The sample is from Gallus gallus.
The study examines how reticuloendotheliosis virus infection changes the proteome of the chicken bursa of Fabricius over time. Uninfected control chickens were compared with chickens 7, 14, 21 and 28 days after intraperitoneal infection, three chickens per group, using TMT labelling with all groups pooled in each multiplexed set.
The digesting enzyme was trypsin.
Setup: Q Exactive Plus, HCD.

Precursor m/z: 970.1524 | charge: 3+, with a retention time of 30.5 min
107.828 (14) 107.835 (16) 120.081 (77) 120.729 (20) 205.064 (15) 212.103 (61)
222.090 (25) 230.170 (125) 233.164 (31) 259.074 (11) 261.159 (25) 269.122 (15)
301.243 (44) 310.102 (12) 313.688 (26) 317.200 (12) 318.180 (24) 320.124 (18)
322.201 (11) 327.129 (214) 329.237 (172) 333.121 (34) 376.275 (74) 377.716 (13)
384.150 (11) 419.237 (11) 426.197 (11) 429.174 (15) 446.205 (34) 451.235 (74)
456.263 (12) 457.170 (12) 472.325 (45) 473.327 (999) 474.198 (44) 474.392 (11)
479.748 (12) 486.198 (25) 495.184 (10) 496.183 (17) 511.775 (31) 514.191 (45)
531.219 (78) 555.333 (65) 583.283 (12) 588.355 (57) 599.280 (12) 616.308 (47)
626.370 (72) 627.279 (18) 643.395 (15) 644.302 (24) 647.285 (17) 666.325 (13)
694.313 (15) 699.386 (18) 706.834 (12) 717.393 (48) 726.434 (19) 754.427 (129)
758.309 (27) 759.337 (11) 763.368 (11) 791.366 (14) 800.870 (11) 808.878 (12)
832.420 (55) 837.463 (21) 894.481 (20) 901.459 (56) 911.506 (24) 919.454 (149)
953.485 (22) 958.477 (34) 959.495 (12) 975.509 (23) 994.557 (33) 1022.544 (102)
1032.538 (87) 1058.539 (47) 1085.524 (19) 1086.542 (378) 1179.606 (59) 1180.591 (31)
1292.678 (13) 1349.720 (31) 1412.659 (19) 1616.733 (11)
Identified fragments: 120.08 -> imm(F); 205.06 -> int(M(+15.99)G); 212.10 -> int(PN); 230.17 -> cleaved tag; 233.16 -> int(LF-CO); 261.16 -> int(LF); 301.24 -> a1; 318.18 -> int(FGL); 320.12 -> int(DFG); 327.13 -> int(PND); 329.24 -> b1; 333.12 -> int(QM(+15.99)G); 376.28 -> y1; 426.20 -> int(PEAQ); 473.33 -> y2; 474.20 -> int(PNDF); 531.22 -> int(PNDFG); 555.33 -> b3; 588.36 -> y3; 626.37 -> b4; 644.30 -> int(PNDFGL); 699.39 -> y4-H2O; 717.39 -> y4; 726.43 -> a5; 754.43 -> b5; 832.42 -> y5; 837.46 -> b6-CH4SO; 894.48 -> b7-CH4SO; 901.46 -> b6; 919.45 -> y6; 958.48 -> b7; 1022.54 -> b8-CH4SO; 1032.54 -> y7; 1086.54 -> b8; 1179.61 -> y8; 1292.68 -> y9; 1349.72 -> y10; 1412.66 -> b11; 1616.73 -> b13
Interpretation: (+229.16)-VPEAQM(+15.99)GQPNDFGLFLSDEDPK(+229.16)
Conf.: 99%
Modifications: a TMT 6/10/11-plex tag on the N-terminus, oxidation on M6 and a TMT 6/10/11-plex tag on K22 | Chemical formula: C123[13C]8H200N28[15N]2O42S | Theoretical neutral mass: 2907.4366 Da | Precursor error: -0.4 ppm | Backbone bonds with an ion: 18 of 21 | Precursor neutral mass: 2907.435 Da | Order not shown by the fragments: P2-E3, P9-D11